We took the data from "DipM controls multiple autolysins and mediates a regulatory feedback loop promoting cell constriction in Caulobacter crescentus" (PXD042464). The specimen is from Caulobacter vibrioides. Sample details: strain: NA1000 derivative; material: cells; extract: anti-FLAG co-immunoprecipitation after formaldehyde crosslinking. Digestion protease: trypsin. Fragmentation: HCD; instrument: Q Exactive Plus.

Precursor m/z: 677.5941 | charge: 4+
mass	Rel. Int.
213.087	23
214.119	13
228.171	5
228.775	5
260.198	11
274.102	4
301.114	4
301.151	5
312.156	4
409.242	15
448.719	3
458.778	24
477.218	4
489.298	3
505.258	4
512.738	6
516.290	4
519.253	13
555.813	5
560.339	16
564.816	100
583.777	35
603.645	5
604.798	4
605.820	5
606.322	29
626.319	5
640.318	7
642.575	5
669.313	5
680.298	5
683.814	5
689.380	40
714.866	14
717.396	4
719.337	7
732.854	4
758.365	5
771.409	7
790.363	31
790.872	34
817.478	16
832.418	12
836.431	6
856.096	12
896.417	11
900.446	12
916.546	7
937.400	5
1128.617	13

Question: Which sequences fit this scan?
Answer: AAASDVKDAAHEIANDPDVKEAGTAIK - 0.99

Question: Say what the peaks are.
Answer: {"260.198": "y2", "489.298": "y5", "560.339": "y6", "689.380": "y7", "817.478": "y8", "409.242": "y8^2", "916.546": "y9", "458.778": "y9^2", "516.290": "y10^2", "1128.617": "y11", "564.816": "y11^2", "714.866": "y14^2", "771.409": "y15^2", "214.119": "b3", "301.151": "b4", "758.365": "b8", "900.446": "b10", "519.253": "b11^2", "583.777": "b12^2", "640.318": "b13^2", "732.854": "b15^2", "790.363": "b16^2", "896.417": "b18^2", "555.813": "y11-18^2", "626.319": "b7-17", "213.087": "internal-DP", "228.171": "internal-VK", "274.102": "internal-ASD", "301.114": "internal-AND", "312.156": "internal-PDV", "790.872": "b16^2 M+1"}

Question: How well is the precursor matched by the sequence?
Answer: From the calculated m/z, 677.5938, an error of +0.5 ppm follows.

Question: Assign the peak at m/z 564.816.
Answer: Peak m/z 564.816 -> y11^2: the last 11 residues (PDVKEAGTAIK), charge 2+.

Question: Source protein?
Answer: Conserved cell surface protein (CCNA_00282, A0A0H3C471), residues 36 to 62.

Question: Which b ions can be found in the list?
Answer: b3, b4, b8, b10, b11, b12, b13, b15, b16 and b18.